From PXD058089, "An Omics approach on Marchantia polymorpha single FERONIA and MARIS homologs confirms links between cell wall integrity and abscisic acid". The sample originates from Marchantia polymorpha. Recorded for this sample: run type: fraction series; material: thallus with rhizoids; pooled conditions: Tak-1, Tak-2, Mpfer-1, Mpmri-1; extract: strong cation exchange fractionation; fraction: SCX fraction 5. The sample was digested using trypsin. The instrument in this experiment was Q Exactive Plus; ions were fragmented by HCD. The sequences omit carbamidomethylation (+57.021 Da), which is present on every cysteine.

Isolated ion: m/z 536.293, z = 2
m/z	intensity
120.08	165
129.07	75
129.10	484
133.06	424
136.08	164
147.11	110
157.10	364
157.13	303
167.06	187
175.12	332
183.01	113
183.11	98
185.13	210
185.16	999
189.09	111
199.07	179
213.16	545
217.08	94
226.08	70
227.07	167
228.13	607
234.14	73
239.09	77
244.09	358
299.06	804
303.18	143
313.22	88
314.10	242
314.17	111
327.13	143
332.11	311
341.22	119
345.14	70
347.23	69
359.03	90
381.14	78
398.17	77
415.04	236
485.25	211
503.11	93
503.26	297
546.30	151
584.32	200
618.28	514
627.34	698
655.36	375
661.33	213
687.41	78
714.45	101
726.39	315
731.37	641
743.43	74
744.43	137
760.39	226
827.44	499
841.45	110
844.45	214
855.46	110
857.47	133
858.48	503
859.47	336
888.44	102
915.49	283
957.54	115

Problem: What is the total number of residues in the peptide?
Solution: Number of residues: 10.

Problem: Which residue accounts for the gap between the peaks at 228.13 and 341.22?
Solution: It works out to 113.09, which fits leucine or isoleucine (L/I) (residue mass 113.08).

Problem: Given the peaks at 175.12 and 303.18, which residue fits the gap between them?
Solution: The difference is 128.06, which corresponds to glutamine (Q), residue mass 128.06.

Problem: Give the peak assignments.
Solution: 175.12 = y1 +R | 303.18 = y2 +Q | 503.26 = y4 +AE | 618.28 = y5 +D | 731.37 = y6 +L | 844.45 = y7 +L | 915.49 = y8 +A | 157.10 = b2 +GV | 228.13 = b3 +A | 341.22 = b4 +L | 485.25 = y4-H2O | 129.10 = a2 | 313.22 = a4

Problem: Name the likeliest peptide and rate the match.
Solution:
- GVALLDAEQR 99%

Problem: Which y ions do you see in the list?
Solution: y1, y2, y4, y5, y6, y7 and y8.

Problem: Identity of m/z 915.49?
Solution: Peak m/z 915.49 -> y8: the last 8 residues (ALLDAEQR), charge 1+.

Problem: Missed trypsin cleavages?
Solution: Missed cleavages: none.